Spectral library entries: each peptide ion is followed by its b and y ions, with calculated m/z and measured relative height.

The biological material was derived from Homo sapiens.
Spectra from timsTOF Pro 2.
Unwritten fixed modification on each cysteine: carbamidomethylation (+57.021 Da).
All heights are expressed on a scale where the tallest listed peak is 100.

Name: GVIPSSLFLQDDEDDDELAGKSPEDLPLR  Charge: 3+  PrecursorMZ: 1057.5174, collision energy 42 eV
(270.18, 72) <b(3)>
(367.23, 69) <b(4)>
(498.34, 37) <y(4)>
(556.31, 77) <y(10) 2+>
(591.83, 66) <y(11) 2+>
(654.38, 88) <b(7)>
(801.45, 62) <b(8)>
(839.46, 49) <y(7)>
(914.53, 81) <b(9)>
(1111.61, 66) <y(10)>
(1259.08, 76) <y(22) 2+>
(1359.14, 89) <y(24) 2+>
(1451.19, 100) <y(26) 2+>

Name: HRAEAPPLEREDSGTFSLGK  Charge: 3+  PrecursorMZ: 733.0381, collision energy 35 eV
(404.25, 25) <y(4)>
(494.25, 49) <b(4)>
(701.35, 51) <b(12) 2+>
(796.42, 51) <y(8)>
(823.90, 100) <b(15) 2+>
(897.43, 89) <b(16) 2+>
(940.95, 45) <b(17) 2+>
(952.47, 60) <y(18) 2+>
(1026.00, 52) <b(19) 2+>
(1040.49, 9) <y(10)>

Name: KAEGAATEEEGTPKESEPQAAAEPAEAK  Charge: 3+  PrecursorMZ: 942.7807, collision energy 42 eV
(315.17, 83) <b(7) 2+>
(329.18, 40) <b(3)>
(457.24, 96) <b(5)>
(515.28, 95) <y(5)>
(528.28, 49) <b(6)>
(541.78, 77) <y(11) 2+>
(715.36, 71) <y(7)>
(758.37, 42) <b(8)>
(764.86, 66) <b(15) 2+>
(808.38, 100) <b(16) 2+>
(826.91, 81) <y(16) 2+>
(857.44, 84) <y(9)>
(872.90, 45) <b(17) 2+>
(905.94, 64) <y(18) 2+>
(1016.45, 51) <b(10)>
(1034.99, 73) <y(20) 2+>
(1056.49, 24) <b(21) 2+>
(1082.55, 24) <y(11)>
(1092.01, 60) <b(22) 2+>
(1150.03, 79) <y(22) 2+>
(1156.53, 56) <b(23) 2+>
(1174.52, 9) <b(12)>
(1211.59, 30) <y(12)>
(1305.10, 67) <b(26) 2+>
(1314.10, 43) <y(26) 2+>
(1399.67, 49) <b(14)>
(1427.66, 39) <y(14)>
(1652.81, 42) <y(16)>

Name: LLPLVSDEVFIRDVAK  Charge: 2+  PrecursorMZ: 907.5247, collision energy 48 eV
(317.22, 77) <y(3)>
(324.23, 71) <b(3)>
(437.31, 100) <b(4)>
(536.38, 45) <b(5)>
(588.35, 85) <y(5)>
(701.43, 21) <y(6)>
(738.44, 42) <b(7)>
(848.50, 53) <y(7)>
(867.48, 72) <b(8)>
(947.57, 47) <y(8)>
(966.55, 44) <b(9)>
(1076.61, 74) <y(9)>
(1113.62, 45) <b(10)>
(1191.64, 31) <y(10)>
(1278.67, 100) <y(11)>
(1377.74, 63) <y(12)>
(1382.80, 20) <b(12)>
(1490.82, 52) <y(13)>
(1587.87, 58) <y(14)>

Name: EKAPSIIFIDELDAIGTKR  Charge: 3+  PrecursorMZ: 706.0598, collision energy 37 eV
(258.14, 53) <b(2)>
(323.21, 39) <y(6) 2+>
(329.18, 49) <b(3)>
(380.72, 55) <y(7) 2+>
(461.28, 37) <y(4)>
(501.78, 67) <y(9) 2+>
(559.30, 42) <y(10) 2+>
(574.37, 54) <y(5)>
(615.84, 43) <y(11) 2+>
(622.33, 45) <b(11) 2+>
(626.35, 16) <b(6)>
(645.40, 100) <y(6)>
(689.37, 51) <y(12) 2+>
(739.43, 33) <b(7)>
(745.91, 34) <y(13) 2+>
(760.43, 70) <y(7)>
(845.97, 49) <y(15) 2+>
(873.52, 55) <y(8)>
(886.50, 24) <b(8)>
(894.50, 25) <y(16) 2+>
(907.48, 21) <b(17) 2+>
(930.02, 38) <y(17) 2+>
(999.59, 13) <b(9)>
(1002.56, 29) <y(9)>
(1114.61, 21) <b(10)>
(1117.58, 11) <y(10)>
(1230.67, 18) <y(11)>
(1243.66, 6) <b(11)>
(1377.74, 35) <y(12)>
(1471.77, 25) <b(13)>
(1490.82, 19) <y(13)>

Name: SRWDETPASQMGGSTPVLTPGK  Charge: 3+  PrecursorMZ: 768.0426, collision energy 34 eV
(301.19, 80) <y(3)>
(388.17, 51) <b(6) 2+>
(402.23, 27) <y(4)>
(430.22, 34) <b(3)>
(472.22, 50) <b(8) 2+>
(515.32, 20) <y(5)>
(572.81, 100) <y(12) 2+>
(579.76, 41) <b(10) 2+>
(636.83, 36) <y(13) 2+>
(645.28, 51) <b(11) 2+>
(673.79, 32) <b(12) 2+>
(674.29, 24) <b(5)>
(680.35, 45) <y(14) 2+>
(702.30, 24) <b(13) 2+>
(711.44, 35) <y(7)>
(745.82, 31) <b(14) 2+>
(764.40, 40) <y(16) 2+>
(775.34, 28) <b(6)>
(796.34, 69) <b(15) 2+>
(812.49, 22) <y(8)>
(814.92, 32) <y(17) 2+>
(872.39, 34) <b(7)>
(894.40, 22) <b(17) 2+>
(899.52, 23) <y(9)>
(936.95, 35) <y(19) 2+>
(943.43, 38) <b(8)>
(950.95, 31) <b(18) 2+>
(956.54, 24) <y(10)>
(1001.47, 57) <b(19) 2+>
(1013.56, 32) <y(11)>
(1030.46, 34) <b(9)>
(1144.60, 23) <y(12)>
(1158.52, 14) <b(10)>
(1289.56, 11) <b(11)>

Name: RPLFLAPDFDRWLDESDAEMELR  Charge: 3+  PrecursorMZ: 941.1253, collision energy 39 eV
(548.29, 100) <y(4)>
(748.37, 58) <y(6)>
(871.95, 70) <b(14) 2+>
(910.51, 50) <b(8)>
(936.48, 50) <b(15) 2+>
(956.43, 61) <y(15) 2+>
(1079.47, 42) <y(9)>
(1137.54, 68) <b(19) 2+>
(1172.61, 23) <b(10)>
(1267.59, 56) <b(21) 2+>

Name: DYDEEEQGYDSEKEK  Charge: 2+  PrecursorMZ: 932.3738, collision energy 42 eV
(652.21, 87) <b(5)>
(735.35, 100) <y(6)>
(898.42, 49) <y(7)>
(909.31, 62) <b(7)>
(955.44, 72) <y(8)>
(1212.54, 13) <y(10)>
(1341.58, 76) <y(11)>

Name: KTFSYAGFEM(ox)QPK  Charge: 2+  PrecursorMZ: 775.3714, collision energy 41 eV
(244.17, 68) <y(2)>
(377.22, 79) <b(3)>
(464.25, 93) <b(4)>
(519.26, 69) <y(4)>
(627.31, 52) <b(5)>
(698.35, 59) <b(6)>
(852.39, 100) <y(7)>
(902.44, 69) <b(8)>
(923.43, 34) <y(8)>
(1031.48, 23) <b(9)>
(1086.49, 10) <y(9)>
(1173.52, 73) <y(10)>
(1178.52, 44) <b(10)>
(1306.58, 11) <b(11)>
(1320.59, 47) <y(11)>
(1421.64, 82) <y(12)>

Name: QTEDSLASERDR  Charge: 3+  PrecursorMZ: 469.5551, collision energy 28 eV
(367.18, 94) <y(6) 2+>
(423.73, 94) <y(7) 2+>
(467.24, 85) <y(8) 2+>
(524.75, 83) <y(9) 2+>
(559.26, 69) <b(10) 2+>
(589.28, 100) <y(10) 2+>
(639.80, 61) <y(11) 2+>
(662.32, 56) <y(5)>
(733.36, 35) <y(6)>

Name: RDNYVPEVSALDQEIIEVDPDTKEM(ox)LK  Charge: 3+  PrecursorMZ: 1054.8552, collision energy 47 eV
(596.30, 66) <y(10) 2+>
(648.31, 45) <b(5)>
(745.36, 100) <b(6)>
(808.88, 42) <b(14) 2+>
(977.50, 98) <y(8)>
(1131.54, 55) <b(10)>
(1244.63, 38) <b(11)>
(1320.64, 57) <y(11)>
(1359.65, 45) <b(12)>

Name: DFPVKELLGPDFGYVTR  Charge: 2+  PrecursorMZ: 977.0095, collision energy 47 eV
(360.16, 74) <b(3)>
(459.22, 79) <b(4)>
(587.32, 45) <b(5)>
(595.32, 100) <y(5)>
(716.36, 50) <b(6)>
(742.39, 45) <y(6)>
(829.45, 43) <b(7)>
(857.42, 94) <y(7)>
(942.53, 95) <b(8)>
(954.47, 95) <y(8)>
(999.55, 21) <b(9)>
(1011.49, 60) <y(9)>
(1124.57, 18) <y(10)>
(1211.63, 25) <b(11)>
(1237.66, 12) <y(11)>
(1366.70, 31) <y(12)>
(1494.80, 51) <y(13)>

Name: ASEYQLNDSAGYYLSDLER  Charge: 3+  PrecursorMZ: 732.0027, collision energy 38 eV
(417.25, 59) <y(3)>
(532.27, 90) <y(4)>
(579.24, 90) <b(5)>
(619.30, 95) <y(5)>
(732.39, 100) <y(6)>
(806.37, 56) <b(7)>
(895.45, 74) <y(7)>
(921.39, 44) <b(8)>
(1008.43, 22) <b(9)>
(1058.52, 18) <y(8)>
(1079.46, 77) <b(10)>
(1115.54, 56) <y(9)>
(1136.49, 44) <b(11)>
(1186.57, 46) <y(10)>
(1299.55, 20) <b(12)>

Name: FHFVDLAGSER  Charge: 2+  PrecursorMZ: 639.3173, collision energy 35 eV
(285.13, 49) <b(2)>
(432.20, 19) <b(3)>
(448.22, 30) <y(4)>
(519.25, 9) <y(5)>
(632.34, 20) <y(6)>
(646.30, 37) <b(5)>
(747.36, 37) <y(7)>
(759.38, 35) <b(6)>
(830.42, 24) <b(7)>
(846.43, 36) <y(8)>
(993.50, 100) <y(9)>
(1103.52, 22) <b(10)>